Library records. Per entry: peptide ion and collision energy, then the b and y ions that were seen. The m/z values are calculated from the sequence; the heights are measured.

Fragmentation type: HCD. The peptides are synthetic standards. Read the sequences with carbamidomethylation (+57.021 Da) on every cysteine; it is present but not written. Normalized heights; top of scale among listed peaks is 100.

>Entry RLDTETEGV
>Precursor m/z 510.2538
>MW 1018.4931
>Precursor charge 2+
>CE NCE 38
- (845.400, 67) "b7"
- (716.357, 42) "b6"
- (615.310, 79) "b5"
- (486.267, 25) "b4"
- (385.219, 57) "b3"
- (175.108, 79) "y2"
- (118.086, 100) "y1"

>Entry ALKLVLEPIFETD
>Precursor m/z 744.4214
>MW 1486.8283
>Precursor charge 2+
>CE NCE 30
- (1303.714, 2) "y11"
- (1253.750, 12) "b11"
- (1124.708, 13) "b10"
- (977.639, 36) "b9"
- (963.467, 1) "y8"
- (864.555, 5) "b8"
- (850.383, 5) "y7"
- (767.503, 52) "b7"
- (721.340, 41) "y6"
- (677.903, 1) "b12^2+"
- (638.460, 25) "b6"
- (627.379, 1) "b11^2+"
- (562.858, 2) "b10^2+"
- (525.376, 30) "b5"
- (511.203, 14) "y4"
- (489.323, 3) "b9^2+"
- (432.781, 17) "b8^2+"
- (426.307, 23) "b4"
- (384.255, 3) "b7^2+"
- (364.135, 8) "y3"
- (313.223, 7) "b3"
- (235.092, 100) "y2"
- (185.128, 4) "b2"
- (134.045, 22) "y1"

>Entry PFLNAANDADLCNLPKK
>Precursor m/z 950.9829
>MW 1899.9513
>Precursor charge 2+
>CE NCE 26
- (1656.837, 20) "y15"
- (1543.753, 50) "y14"
- (1529.705, 22) "b14"
- (1429.710, 40) "y13"
- (1358.673, 65) "y12"
- (1287.636, 71) "y11"
- (1173.593, 40) "y10"
- (1058.566, 38) "y9"
- (1029.464, 20) "b10"
- (987.529, 19) "y8"
- (914.437, 6) "b9"
- (902.457, 21) "y16^2+"
- (872.502, 35) "y7"
- (843.400, 20) "b8"
- (828.922, 58) "y15^2+"
- (772.380, 19) "y14^2+"
- (759.418, 18) "y6"
- (728.373, 13) "b7"
- (614.330, 24) "b6"
- (599.388, 13) "y5"
- (543.293, 45) "b5"
- (485.345, 18) "y4"
- (472.255, 43) "b4"
- (372.261, 100) "y3"
- (358.213, 42) "b3"
- (245.128, 92) "b2"
- (147.113, 8) "y1"

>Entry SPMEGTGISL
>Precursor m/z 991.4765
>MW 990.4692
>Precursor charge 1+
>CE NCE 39
- (773.350, 4) "b8"
- (660.266, 13) "b7"
- (603.244, 5) "b6"
- (502.197, 17) "b5"
- (445.175, 45) "b4"
- (332.218, 3) "y3"
- (316.133, 63) "b3"
- (219.134, 40) "y2"
- (185.092, 100) "b2"
- (132.102, 5) "y1"

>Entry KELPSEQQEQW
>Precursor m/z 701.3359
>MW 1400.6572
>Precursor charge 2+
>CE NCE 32
- (1197.575, 20) "b10"
- (1144.527, 2) "y9"
- (1069.516, 28) "b9"
- (1031.443, 16) "y8"
- (940.473, 30) "b8"
- (812.415, 33) "b7"
- (684.356, 27) "b6"
- (599.291, 3) "b10^2+"
- (590.257, 4) "y4"
- (555.314, 11) "b5"
- (535.262, 7) "b9^2+"
- (470.740, 5) "b8^2+"
- (468.282, 7) "b4"
- (462.198, 2) "y3"
- (406.711, 3) "b7^2+"
- (371.229, 100) "b3"
- (342.682, 2) "b6^2+"
- (333.156, 16) "y2"
- (258.145, 15) "b2"
- (205.097, 52) "y1"

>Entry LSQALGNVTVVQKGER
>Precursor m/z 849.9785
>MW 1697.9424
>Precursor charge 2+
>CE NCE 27
- (1370.775, 15) "y13"
- (1299.738, 41) "y12"
- (1186.654, 100) "y11"
- (1129.632, 21) "y10"
- (1015.589, 20) "y9"
- (916.521, 48) "y8"
- (815.473, 10) "y7"
- (793.436, 22) "y15^2+"
- (783.436, 14) "b8"
- (749.920, 23) "y14^2+"
- (716.405, 26) "y6"
- (685.891, 20) "y13^2+"
- (684.367, 4) "b7"
- (650.373, 18) "y12^2+"
- (617.337, 19) "y5"
- (593.831, 9) "y11^2+"
- (513.303, 18) "b5"
- (489.278, 13) "y4"
- (400.219, 43) "b4"
- (361.183, 18) "y3"
- (329.182, 20) "b3"
- (201.123, 2) "b2"
- (175.119, 9) "y1"

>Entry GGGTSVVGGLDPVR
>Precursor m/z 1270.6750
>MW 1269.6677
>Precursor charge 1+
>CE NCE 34
- (1156.632, 1) "y12"
- (998.563, 1) "y10"
- (911.531, 1) "y9"
- (900.442, 1) "b11"
- (812.462, 1) "y8"
- (785.415, 1) "b10"
- (713.394, 1) "y7"
- (656.373, 1) "y6"
- (558.288, 1) "b7"
- (486.267, 1) "y4"
- (459.220, 1) "b6"
- (371.240, 100) "y3"
- (360.151, 1) "b5"
- (274.187, 1) "y2"
- (273.119, 1) "b4"
- (175.119, 12) "y1"

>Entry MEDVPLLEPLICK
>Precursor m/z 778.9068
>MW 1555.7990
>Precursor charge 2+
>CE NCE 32
- (1425.766, 1) "y12"
- (1296.723, 4) "y11"
- (1181.696, 2) "y10"
- (1082.628, 80) "y9"
- (985.575, 6) "y8"
- (872.491, 12) "y7"
- (759.407, 8) "y6"
- (630.364, 49) "y5"
- (591.352, 1) "y10^2+"
- (572.238, 1) "b5"
- (541.818, 11) "y9^2+"
- (533.312, 2) "y4"
- (475.186, 5) "b4"
- (420.228, 7) "y3"
- (376.117, 100) "b3"
- (307.143, 15) "y2"
- (261.090, 25) "b2"
- (147.113, 2) "y1"

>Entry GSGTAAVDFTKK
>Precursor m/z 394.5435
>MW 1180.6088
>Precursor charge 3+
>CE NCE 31
- (879.493, 28) "y8"
- (808.456, 49) "y7"
- (737.419, 52) "y6"
- (638.351, 100) "y5"
- (544.273, 1) "b7"
- (523.324, 48) "y4"
- (519.285, 8) "y10^2+"
- (518.259, 1) "b11^2+"
- (490.774, 7) "y9^2+"
- (445.204, 3) "b6"
- (440.250, 25) "y8^2+"
- (404.732, 19) "y7^2+"
- (376.255, 37) "y3"
- (374.167, 1) "b5"
- (369.213, 20) "y6^2+"
- (319.679, 8) "y5^2+"
- (303.130, 2) "b4"
- (275.208, 31) "y2"
- (262.166, 16) "y4^2+"
- (188.631, 1) "y3^2+"
- (147.113, 24) "y1"
- (145.061, 43) "b2"

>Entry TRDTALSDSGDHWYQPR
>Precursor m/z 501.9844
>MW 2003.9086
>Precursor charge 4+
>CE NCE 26
- (886.432, 3) "y6"
- (749.373, 8) "y5"
- (745.384, 3) "b7"
- (730.831, 16) "y12^2+"
- (721.818, 3) "b13^2+"
- (674.289, 100) "y11^2+"
- (658.352, 31) "b6"
- (630.773, 39) "y10^2+"
- (573.260, 39) "y9^2+"
- (563.294, 17) "y4"
- (545.268, 88) "b5"
- (529.744, 10) "y8^2+"
- (501.233, 11) "y7^2+"
- (474.231, 13) "b4"
- (474.225, 13) "b9^2+"
- (443.720, 9) "y6^2+"
- (400.230, 6) "y3"
- (273.138, 3) "b5^2+"
- (272.172, 10) "y2"
- (175.119, 10) "y1"

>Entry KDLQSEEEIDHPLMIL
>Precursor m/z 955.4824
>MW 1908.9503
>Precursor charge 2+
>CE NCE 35
- (1324.602, 38) "b11"
- (1187.543, 78) "b10"
- (1072.516, 18) "b9"
- (959.432, 21) "b8"
- (889.935, 12) "b15^2+"
- (833.393, 41) "b14^2+"
- (830.389, 21) "b7"
- (767.873, 94) "b13^2+"
- (723.422, 10) "y6"
- (711.331, 68) "b12^2+"
- (701.346, 12) "b6"
- (662.804, 100) "b11^2+"
- (586.363, 24) "y5"
- (485.272, 10) "b4"
- (357.213, 20) "b3"
- (245.186, 11) "y2"
- (244.129, 25) "b2"

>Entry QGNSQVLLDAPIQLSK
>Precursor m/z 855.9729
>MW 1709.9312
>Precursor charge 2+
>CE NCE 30
- (1196.725, 52) "y11"
- (1097.656, 100) "y10"
- (984.572, 85) "y9"
- (871.488, 70) "y8"
- (756.461, 74) "y7"
- (727.373, 14) "b7"
- (685.424, 88) "y6"
- (614.289, 20) "b6"
- (475.287, 18) "y4"
- (387.162, 22) "b4"
- (347.229, 27) "y3"
- (300.130, 18) "b3"
- (234.145, 21) "y2"
- (186.087, 13) "b2"
- (147.113, 36) "y1"

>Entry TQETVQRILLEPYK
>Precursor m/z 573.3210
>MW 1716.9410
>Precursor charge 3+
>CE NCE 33
- (808.954, 8) "y13^2+"
- (762.440, 7) "y6"
- (744.925, 100) "y12^2+"
- (680.403, 36) "y11^2+"
- (649.356, 8) "y5"
- (629.880, 13) "y10^2+"
- (580.345, 13) "y9^2+"
- (536.271, 7) "y4"
- (516.316, 7) "y8^2+"
- (407.229, 62) "y3"
- (359.156, 5) "b3"
- (310.176, 10) "y2"
- (230.114, 37) "b2"
- (147.113, 26) "y1"